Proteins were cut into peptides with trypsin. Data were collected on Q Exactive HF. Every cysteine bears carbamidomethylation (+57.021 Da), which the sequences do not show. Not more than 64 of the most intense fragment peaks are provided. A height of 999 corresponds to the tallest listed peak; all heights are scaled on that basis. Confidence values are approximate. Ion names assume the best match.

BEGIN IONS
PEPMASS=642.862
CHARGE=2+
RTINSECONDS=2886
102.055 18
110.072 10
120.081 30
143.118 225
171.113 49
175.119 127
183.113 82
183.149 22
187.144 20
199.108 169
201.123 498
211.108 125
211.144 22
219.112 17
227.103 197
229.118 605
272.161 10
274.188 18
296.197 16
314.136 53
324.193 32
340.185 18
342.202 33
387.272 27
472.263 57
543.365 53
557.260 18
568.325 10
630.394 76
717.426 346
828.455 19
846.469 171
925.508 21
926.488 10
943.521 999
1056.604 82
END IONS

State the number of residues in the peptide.
12 amino acid residues.

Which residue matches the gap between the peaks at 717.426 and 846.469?
The residue mass of glutamate (E) is 129.043, which matches the gap of 129.043.

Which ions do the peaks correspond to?
943.521 y_9
229.118 b_2
201.123 a_2
717.426 y_7
227.103 int PE
846.469 y_8
199.108 int PE-28
175.119 y_1
211.108 b_2-18
1056.604 y_10
630.394 y_6
472.263 y_9(2+)
543.365 y_5
314.136 int PES
342.202 b_3
324.193 b_3-18
387.272 y_3
211.144 int LP
183.149 int LP-28
925.508 y_9-18
828.455 y_8-18
274.188 y_2
557.260 int PESSGV
340.185 int LPE
102.055 a_1
926.488 y_9-17

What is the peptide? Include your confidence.
EVLPESSGVIVR
Estimated confidence: secure
Alternative assignments: none close

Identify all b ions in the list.
b2 and b3.